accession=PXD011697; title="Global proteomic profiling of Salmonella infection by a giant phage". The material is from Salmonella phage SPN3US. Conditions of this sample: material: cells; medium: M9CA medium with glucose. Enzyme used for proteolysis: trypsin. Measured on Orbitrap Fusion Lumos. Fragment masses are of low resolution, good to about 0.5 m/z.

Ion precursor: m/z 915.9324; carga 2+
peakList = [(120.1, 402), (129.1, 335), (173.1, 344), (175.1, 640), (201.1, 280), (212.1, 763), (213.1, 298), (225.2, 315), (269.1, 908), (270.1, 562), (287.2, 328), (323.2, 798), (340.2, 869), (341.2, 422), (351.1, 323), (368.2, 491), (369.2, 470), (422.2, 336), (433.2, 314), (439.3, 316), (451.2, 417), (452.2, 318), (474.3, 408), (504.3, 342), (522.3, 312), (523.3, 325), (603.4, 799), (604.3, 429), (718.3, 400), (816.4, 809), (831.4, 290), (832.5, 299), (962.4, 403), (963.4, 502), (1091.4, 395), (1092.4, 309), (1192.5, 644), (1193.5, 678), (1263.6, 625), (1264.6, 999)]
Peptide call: EAPNGVATEMLDEGLER - very strong, 99%
PTMs: none
Formula: C75H123N21O30S
Calculated mass: 1829.8465 Da
Intensity explained: 35%
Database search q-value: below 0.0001
Measured neutral mass: 1829.850 Da
Order not fixed by the main ion series: E1-A2, P3-V6, G14-E16
Matched peaks:
ion	m/z
y1	175.1
y4	474.3
y5	603.4
y6	718.3
y7	831.4
y8	962.4
y9	1091.4
y10	1192.5
y11	1263.6
y15 2+	816.4
b2	201.1
b5-H2O	451.2
a2	173.1
y9 iso1	1092.4